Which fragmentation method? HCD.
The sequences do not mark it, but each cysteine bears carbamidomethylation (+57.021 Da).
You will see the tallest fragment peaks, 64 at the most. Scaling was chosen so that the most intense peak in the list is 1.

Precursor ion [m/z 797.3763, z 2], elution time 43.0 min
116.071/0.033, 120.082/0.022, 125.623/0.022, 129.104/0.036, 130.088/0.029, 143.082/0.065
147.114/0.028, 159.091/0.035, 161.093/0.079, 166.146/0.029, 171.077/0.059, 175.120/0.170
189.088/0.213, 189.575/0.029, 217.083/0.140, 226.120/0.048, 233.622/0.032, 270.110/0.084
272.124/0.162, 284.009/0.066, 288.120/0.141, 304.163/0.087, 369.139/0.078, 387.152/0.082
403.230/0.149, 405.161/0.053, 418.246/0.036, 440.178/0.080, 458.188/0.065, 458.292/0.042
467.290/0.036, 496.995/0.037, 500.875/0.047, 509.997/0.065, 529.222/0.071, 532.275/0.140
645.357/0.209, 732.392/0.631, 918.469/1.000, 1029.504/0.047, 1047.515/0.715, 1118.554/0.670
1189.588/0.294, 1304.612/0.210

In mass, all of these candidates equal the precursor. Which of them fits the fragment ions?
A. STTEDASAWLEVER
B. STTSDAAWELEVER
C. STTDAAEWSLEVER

Option: C; peptide: STTDAAEWSLEVER. The number of matched b and y ions is 7 for A, 7 for B and 13 for C.

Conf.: high, 99%
Peaks accounted for: 175.120: y1, 304.163: y2, 403.230: y3, 532.275: y4, 645.357: y5, 732.392: y6, 918.469: y7, 1047.515: y8, 1118.554: y9, 1189.588: y10, 1304.612: y11, 189.088: b2, 405.161: b4, 1029.504: y8-H2O, 171.077: b2-H2O, 272.124: b3-H2O, 387.152: b4-H2O, 458.188: b5-H2O, 529.222: b6-H2O, 161.093: a2, 143.082: int AA, 217.083: int TD, 270.110: int TDA-H2O, 288.120: int TDA, 159.091: imm(W)